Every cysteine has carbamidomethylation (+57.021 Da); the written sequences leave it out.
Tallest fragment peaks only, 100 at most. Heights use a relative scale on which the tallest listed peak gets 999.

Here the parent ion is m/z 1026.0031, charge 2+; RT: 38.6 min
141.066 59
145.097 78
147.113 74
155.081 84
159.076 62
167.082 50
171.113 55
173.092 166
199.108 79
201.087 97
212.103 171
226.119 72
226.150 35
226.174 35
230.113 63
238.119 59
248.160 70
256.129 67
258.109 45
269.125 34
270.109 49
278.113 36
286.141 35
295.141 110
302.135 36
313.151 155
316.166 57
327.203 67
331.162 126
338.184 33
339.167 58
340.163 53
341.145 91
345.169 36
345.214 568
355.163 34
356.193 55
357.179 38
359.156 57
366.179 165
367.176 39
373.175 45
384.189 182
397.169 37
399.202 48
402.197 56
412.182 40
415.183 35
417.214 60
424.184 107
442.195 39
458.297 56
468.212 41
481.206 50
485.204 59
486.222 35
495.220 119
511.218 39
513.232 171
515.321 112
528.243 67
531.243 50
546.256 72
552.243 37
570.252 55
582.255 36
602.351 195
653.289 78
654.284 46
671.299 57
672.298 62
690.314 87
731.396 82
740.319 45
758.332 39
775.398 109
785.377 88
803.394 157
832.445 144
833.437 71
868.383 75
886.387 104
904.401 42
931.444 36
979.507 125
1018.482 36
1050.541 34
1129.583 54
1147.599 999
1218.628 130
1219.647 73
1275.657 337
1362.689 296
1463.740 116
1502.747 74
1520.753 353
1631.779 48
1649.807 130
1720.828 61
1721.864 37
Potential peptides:
#1 GTATAEGTSGAPAFTESGLPTK, 99%
Modifications: none
Calculated monoisotopic mass: 2049.9855 Da
Intensity explained: 69%
Backbone bonds with an ion: 20 of 21
Order not fixed by the main ion series: G1-T2
Assignments:
141.066 → b2-H2O
145.097 → internal TA-CO
147.113 → y1
155.081 → internal TA-H2O
159.076 → b2
171.113 → internal GL
173.092 → internal TA
199.108 → internal PT
201.087 → internal AE
212.103 → b3-H2O
226.119 → internal GAP
230.113 → b3
248.160 → y2
258.109 → internal AEG
302.135 → internal TAE
313.151 → b4-H2O
316.166 → internal PAF
327.203 → y3-H2O
331.162 → b4
345.214 → y3
359.156 → internal TAEG
384.189 → b5-H2O
402.197 → b5
417.214 → internal PAFT
458.297 → y4
513.232 → b6-H2O
515.321 → y5
531.243 → b6
546.256 → internal PAFTE
570.252 → b7-H2O
602.351 → y6
671.299 → b8-H2O
731.396 → y7
758.332 → b9-H2O
832.445 → y8
886.387 → b11-H2O
904.401 → b11
979.507 → y9
1050.541 → y10
1129.583 → y11-H2O
1147.599 → y11
1218.628 → y12
1275.657 → y13
1362.689 → y14
1463.740 → y15
1502.747 → y16-H2O
1520.753 → y16
1631.779 → y17-H2O
1649.807 → y17
1720.828 → y18

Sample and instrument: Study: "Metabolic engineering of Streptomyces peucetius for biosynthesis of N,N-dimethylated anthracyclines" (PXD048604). Sampled organism(s): Streptomyces peucetius subsp. caesius. The proteins were cleaved with trypsin. Instrument: Q Exactive HF; fragmentation: HCD.